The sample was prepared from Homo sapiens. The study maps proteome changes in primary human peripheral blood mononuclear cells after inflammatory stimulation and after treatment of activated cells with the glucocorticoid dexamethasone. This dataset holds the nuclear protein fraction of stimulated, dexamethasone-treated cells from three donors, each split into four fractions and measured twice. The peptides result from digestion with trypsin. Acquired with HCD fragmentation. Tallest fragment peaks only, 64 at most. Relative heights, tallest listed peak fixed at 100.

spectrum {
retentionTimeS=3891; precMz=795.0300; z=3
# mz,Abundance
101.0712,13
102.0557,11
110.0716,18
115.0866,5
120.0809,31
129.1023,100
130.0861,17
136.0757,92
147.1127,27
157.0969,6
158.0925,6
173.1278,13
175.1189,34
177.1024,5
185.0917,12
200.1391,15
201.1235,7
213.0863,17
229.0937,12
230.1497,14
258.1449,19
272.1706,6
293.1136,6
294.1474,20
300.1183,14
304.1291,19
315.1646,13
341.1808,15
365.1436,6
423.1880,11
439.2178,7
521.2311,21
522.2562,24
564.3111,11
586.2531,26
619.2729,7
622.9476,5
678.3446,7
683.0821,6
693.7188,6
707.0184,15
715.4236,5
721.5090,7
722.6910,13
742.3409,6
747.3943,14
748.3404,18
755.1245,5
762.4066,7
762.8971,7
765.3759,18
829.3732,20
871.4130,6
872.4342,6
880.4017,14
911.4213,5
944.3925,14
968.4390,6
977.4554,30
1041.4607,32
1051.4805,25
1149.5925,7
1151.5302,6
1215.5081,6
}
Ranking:
1) AKDTQGFYGTVSSPDSGVYEM[Oxidation]K (0.99)
Mods: oxidation on M21
Elemental formula: C103H155N25O38S
Calculated monoisotopic mass: 2382.0686 Da
Intensity explained: 67%
From protein: Protein mono-ADP-ribosyltransferase PARP14 (PARP14, Q460N5)
Protein positions: 1202-1223
Measured neutral mass: 2382.068 Da
Fragment ions: 147.1127 is y1; 294.1474 is y2; 423.1880 is y3; 586.2531 is y4; 742.3409 is y6; 829.3732 is y7; 944.3925 is y8; 1041.4607 is y9; 521.2311 is y9(2+); 1215.5081 is y11; 200.1391 is b2; 315.1646 is b3; 911.4213 is b8; 968.4390 is b9; 129.1023 is y1-H2O; 130.0861 is y1-NH3; 230.1497 is y2-CH4SO; 522.2562 is y4-CH4SO; 678.3446 is y6-CH4SO; 765.3759 is y7-CH4SO; 880.4017 is y8-CH4SO; 977.4554 is y9-CH4SO; 1051.4805 is b10-H2O; 1151.5302 is b11-NH3; 258.1449 is internal GTV; 300.1183 is internal SPD; 619.2729 is internal PDSGVY; 101.0712 is immonium Q; 102.0557 is immonium E; 120.0809 is immonium F; 136.0757 is immonium Y